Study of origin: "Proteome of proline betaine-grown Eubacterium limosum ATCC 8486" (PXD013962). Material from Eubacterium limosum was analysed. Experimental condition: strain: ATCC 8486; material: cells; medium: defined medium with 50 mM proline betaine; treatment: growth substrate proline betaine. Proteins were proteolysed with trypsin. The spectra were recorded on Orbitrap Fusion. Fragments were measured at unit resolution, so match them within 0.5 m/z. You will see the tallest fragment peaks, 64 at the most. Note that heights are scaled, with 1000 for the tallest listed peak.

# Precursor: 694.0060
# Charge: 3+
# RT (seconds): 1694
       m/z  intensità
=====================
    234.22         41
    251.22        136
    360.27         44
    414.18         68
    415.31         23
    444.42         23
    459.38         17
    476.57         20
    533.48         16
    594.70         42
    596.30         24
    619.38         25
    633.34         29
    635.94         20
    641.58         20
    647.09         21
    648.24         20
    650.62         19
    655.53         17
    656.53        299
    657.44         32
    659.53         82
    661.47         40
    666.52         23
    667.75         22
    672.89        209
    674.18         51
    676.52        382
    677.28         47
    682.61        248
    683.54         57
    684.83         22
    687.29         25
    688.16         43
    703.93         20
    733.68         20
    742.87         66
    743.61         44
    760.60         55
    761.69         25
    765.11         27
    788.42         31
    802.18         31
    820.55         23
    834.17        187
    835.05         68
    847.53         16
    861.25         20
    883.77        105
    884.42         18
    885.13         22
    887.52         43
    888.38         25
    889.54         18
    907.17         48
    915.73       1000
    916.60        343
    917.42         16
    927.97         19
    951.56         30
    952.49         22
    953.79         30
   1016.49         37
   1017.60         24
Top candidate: LHYFLNYIEGSM(+15.99)HVGQR - high, 99%
Modifications: oxidation on M12; Molecular formula: C94H138N26O26S; Error: -1.7 ppm; Explained intensity: 46%; Precursor neutral mass: 2078.996 Da
Identified fragments: 360.27 = y3 | 596.30 = y5 | 887.52 = y8 | 444.42 = y8^2 | 1016.49 = y9 | 647.09 = y11^2 | 703.93 = y12^2 | 834.17 = y14^2 | 915.73 = y15^2 | 251.22 = b2 | 414.18 = b3 | 788.42 = b6 | 951.56 = b7 | 742.87 = b12^2 | 656.53 = y16^3 or b5-H2O | 415.31 = b3 M+1 | 888.38 = y8 M+1 | 952.49 = b7 M+1 | 1017.60 = y9 M+1